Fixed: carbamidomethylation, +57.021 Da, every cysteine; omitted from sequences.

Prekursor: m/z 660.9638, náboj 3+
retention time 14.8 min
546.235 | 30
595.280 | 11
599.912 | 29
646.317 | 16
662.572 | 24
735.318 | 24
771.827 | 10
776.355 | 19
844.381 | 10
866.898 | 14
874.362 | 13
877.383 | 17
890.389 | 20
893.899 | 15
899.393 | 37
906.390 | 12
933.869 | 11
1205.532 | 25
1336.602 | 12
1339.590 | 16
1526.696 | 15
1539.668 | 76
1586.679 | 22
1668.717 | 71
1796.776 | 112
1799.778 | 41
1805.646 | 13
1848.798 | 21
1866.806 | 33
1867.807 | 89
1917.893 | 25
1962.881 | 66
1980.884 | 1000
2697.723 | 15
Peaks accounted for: 546.235 (y4); 776.355 (y6 +MV); 1339.590 (y10); 1539.668 (y12 +AE); 1796.776 (y14 +EQ); 1867.807 (y15 +A); 1205.532 (b10); 1336.602 (b11 +M); 844.381 (b14^2+ +VDH); 890.389 (y14-NH3^2+)
Ranked matches:
1) LAEQAERYDEMVDHM(ox)K (prob. 0.98)
PTMs: oxidation on M15
Formula: C82H129N23O30S2
Error: -1.1 ppm
Matched intensity: 21%
Bonds covered: 8 of 15
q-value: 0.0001
Neutral mass: 1979.870 Da
Residues the ladder does not order: E3-Q4, A5-E6, R7-E10, D13-H14, M15-K16

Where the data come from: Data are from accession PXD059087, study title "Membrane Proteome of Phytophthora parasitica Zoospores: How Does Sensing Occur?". Species of origin: Phytophthora nicotianae. Sample conditions: material: zoospore flagella membrane fraction; time: zoospore stage; medium: V8 liquid medium, then 2% water agar for 7 days, zoospores released in water; extract: membrane-enriched (Mem-PER), SDS-PAGE gel band in-gel tryptic digest. The enzyme used for digestion was trypsin. For these measurements the instrument was timsTOF Pro.